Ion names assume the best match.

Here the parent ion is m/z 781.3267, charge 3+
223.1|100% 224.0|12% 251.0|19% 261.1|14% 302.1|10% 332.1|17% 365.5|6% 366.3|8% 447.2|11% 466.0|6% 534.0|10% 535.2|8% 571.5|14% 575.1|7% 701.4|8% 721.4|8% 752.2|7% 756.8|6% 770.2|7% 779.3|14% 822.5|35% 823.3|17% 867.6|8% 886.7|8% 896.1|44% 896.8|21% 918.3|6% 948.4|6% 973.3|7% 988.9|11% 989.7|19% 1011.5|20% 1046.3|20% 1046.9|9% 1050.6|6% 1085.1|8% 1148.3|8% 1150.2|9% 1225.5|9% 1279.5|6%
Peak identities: y2 = 261.1, y3 = 332.1, y4 = 447.2, y10 = 1011.5, y11 2+ = 575.1, y12 = 1279.5, y15 2+ = 779.3, y16 2+ = 822.5, y17 2+ = 896.1, y19 2+ = 988.9, y20 2+ = 1046.3, b2 = 251.0, b18 2+ = 948.4, b5-H2O = 534.0, a2 = 223.1
Best hit: SYDGEFSGGYMHGSGTYVDANK (prob. 99%)
Elemental formula: C101H140N26O37S; Precursor mass error: -0.5 ppm; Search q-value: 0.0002; Observed mass: 2340.958 Da; Specificity: one end was not made by the enzyme; Order not fixed by the main ion series: S1-Y2, G4-E5, G8-Y10, G13-V18, N21-K22

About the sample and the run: The biological material was derived from Arabidopsis thaliana. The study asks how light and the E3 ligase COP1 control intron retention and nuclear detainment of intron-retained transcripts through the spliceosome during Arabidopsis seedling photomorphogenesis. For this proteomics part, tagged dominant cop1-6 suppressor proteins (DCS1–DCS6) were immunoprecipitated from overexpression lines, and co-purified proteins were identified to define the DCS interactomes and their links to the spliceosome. Sample details: genotype: DCS6 overexpression (YFP tag); treatment: immunoprecipitation bait DCS6 (YFP tag). Proteins were subjected to digestion with trypsin. Instrument = Orbitrap Fusion; fragmentation = HCD. The fragment scans are low resolution (about ±0.5 m/z).